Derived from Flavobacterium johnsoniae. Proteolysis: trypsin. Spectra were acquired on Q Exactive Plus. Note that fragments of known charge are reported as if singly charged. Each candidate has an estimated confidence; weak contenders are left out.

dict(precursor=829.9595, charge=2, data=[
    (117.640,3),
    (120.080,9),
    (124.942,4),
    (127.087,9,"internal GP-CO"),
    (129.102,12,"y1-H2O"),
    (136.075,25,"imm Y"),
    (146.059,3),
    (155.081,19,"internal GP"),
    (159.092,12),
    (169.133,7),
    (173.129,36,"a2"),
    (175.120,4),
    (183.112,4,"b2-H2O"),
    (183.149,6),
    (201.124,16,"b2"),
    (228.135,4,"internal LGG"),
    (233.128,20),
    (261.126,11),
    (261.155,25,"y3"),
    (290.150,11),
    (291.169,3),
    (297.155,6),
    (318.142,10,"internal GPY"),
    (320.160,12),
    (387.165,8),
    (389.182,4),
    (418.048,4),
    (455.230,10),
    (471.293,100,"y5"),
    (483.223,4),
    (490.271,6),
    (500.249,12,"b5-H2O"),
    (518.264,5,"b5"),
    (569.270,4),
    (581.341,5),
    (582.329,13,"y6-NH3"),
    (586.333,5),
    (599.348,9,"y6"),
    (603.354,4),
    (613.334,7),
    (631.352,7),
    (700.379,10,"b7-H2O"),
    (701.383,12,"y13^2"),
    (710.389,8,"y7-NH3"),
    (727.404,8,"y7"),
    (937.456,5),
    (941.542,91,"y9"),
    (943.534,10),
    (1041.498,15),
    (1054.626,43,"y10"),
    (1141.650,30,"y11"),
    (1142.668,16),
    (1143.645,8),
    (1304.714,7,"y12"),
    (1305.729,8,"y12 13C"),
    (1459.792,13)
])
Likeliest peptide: SIGPYSLITQQPLGGK (confident)
Theoretical neutral mass: 1657.9039 Da
Precursor mass error: +0.3 ppm
Bond coverage: 10 of 15
Protein match: DNA-directed RNA polymerase subunit beta (rpoB, A5FIJ3)
Residues: 1176-1191
Taxon: Flavobacterium johnsoniae